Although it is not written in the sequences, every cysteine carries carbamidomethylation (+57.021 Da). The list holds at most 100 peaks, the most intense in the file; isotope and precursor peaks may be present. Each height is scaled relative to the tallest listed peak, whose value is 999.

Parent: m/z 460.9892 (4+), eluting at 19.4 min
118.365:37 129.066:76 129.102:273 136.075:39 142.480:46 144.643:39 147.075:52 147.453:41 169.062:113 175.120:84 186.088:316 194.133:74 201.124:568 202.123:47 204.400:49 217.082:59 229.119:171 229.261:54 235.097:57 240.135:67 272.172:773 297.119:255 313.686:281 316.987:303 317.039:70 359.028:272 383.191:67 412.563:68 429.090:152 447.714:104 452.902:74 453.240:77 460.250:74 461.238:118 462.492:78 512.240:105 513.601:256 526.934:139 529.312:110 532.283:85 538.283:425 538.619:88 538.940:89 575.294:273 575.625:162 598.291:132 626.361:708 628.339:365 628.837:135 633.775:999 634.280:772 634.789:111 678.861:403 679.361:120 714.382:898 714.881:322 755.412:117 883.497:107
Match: VEGQATDEKKEPKEPR
Conf.: 0.99
Next best: none close
Monoisotopic mass: 1839.9327 Da
Matched intensity: 52%
Bonds covered: 10 of 15
Source protein: SWI/SNF complex subunit SMARCC2 (SMARCC2, Q8TAQ2)
Taxon: Homo sapiens
Residues the ladder does not order: V1-E2, G3-Q4, D7-K9, K13-E14
Fragment matches: 175.120 = y1, 186.088 = int(GQ), 201.124 = a2, 217.082 = int(TD), 229.119 = b2, 272.172 = y2, 313.686 = y5++, 452.902 = y11+++, 453.240 = y11+++ M+1, 529.312 = y4, 538.283 = y14+++, 538.619 = y14+++ M+1, 626.361 = y5, 628.339 = y10++, 628.837 = y10++ M+1, 678.861 = y11++, 679.361 = y11++ M+1, 714.382 = y12++, 714.881 = y12++ M+1, 755.412 = y6, 883.497 = y7

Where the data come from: Derived from Homo sapiens. Proteolytic enzyme: trypsin. The data were collected using HCD fragmentation.